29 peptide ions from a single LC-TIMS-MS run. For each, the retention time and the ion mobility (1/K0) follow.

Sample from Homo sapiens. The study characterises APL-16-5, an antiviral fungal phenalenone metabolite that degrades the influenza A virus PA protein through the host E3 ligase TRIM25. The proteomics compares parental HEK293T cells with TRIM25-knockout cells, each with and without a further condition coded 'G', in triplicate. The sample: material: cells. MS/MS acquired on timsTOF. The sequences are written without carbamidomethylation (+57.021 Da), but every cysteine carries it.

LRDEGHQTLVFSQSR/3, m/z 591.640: 21.7 min, 1/K0 0.854
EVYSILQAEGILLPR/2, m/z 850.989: 83.6 min, 1/K0 1.197
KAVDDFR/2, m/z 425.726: 9.7 min, 1/K0 0.797
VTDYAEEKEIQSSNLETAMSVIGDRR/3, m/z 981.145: 58.8 min, 1/K0 1.196
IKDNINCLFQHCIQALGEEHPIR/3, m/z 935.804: 62.4 min, 1/K0 1.120
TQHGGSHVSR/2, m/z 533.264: 1.8 min, 1/K0 0.847
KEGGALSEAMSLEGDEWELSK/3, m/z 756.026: 62.6 min, 1/K0 0.922
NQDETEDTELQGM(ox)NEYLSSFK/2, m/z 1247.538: 51.8 min, 1/K0 1.278
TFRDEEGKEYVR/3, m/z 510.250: 11.9 min, 1/K0 0.839
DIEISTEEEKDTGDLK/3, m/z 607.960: 32.2 min, 1/K0 0.880
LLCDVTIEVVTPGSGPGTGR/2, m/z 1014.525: 63.2 min, 1/K0 1.187
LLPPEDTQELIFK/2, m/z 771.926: 65.5 min, 1/K0 1.074
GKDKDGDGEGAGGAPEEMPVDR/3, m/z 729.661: 15.8 min, 1/K0 0.830
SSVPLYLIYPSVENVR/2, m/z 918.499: 77.9 min, 1/K0 1.147
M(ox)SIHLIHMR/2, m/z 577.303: 22.5 min, 1/K0 0.945
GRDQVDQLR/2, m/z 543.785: 9.4 min, 1/K0 0.879
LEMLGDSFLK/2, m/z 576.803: 64.4 min, 1/K0 0.905
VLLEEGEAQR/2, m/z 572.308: 22.7 min, 1/K0 0.899
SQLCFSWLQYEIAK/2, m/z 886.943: 80.2 min, 1/K0 1.145
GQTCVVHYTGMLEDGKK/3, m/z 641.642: 28.8 min, 1/K0 0.906
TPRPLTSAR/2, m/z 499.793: 8.5 min, 1/K0 0.882
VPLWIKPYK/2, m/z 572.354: 45.4 min, 1/K0 0.928
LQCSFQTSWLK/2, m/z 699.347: 55.2 min, 1/K0 0.985
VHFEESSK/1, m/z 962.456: 8.0 min, 1/K0 1.111
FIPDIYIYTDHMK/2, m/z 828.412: 64.8 min, 1/K0 1.146
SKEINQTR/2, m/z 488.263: 5.3 min, 1/K0 0.822
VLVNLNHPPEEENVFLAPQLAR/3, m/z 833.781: 68.4 min, 1/K0 0.971
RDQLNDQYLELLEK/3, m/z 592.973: 58.3 min, 1/K0 0.810
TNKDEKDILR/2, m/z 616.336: 8.6 min, 1/K0 0.950